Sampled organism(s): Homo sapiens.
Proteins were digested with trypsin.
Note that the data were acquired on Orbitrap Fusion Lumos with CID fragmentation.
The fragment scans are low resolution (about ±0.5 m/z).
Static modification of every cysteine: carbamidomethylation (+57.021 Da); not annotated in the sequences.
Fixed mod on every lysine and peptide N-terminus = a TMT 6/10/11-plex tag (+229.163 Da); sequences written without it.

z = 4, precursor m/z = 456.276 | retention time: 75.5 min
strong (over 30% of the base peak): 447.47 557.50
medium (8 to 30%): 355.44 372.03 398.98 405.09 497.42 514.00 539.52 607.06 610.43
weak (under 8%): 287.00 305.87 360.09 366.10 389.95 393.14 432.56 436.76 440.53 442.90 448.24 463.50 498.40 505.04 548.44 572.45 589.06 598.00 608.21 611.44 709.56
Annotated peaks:
ion	m/z
y4(2+) or b5(2+)	355.44
y8(3+)	372.03
b6(2+) or y5(2+)	398.98
y9(3+)	405.09
b7-H2O(2+)	440.53
y6(2+)	463.50
b3	497.42
b3 M+1	498.40
y7(2+) or b8(2+)	514.00
y8(2+) or b9(2+)	557.50
y9(2+)	607.06
b4	610.43
b4 M+1	611.44
Sequence: GPLLVSTESHPVK
Match probability: 0.99
Also possible: none
Mods: only the fixed ones; Molecular formula: C77[13C]8H142N18[15N]2O23; Intensity explained: 58%; Backbone bonds with an ion: 4 of 12; Source protein: Ribosomal RNA-processing protein 7 homolog A (RRP7A, Q9Y3A4); Protein's organism: Homo sapiens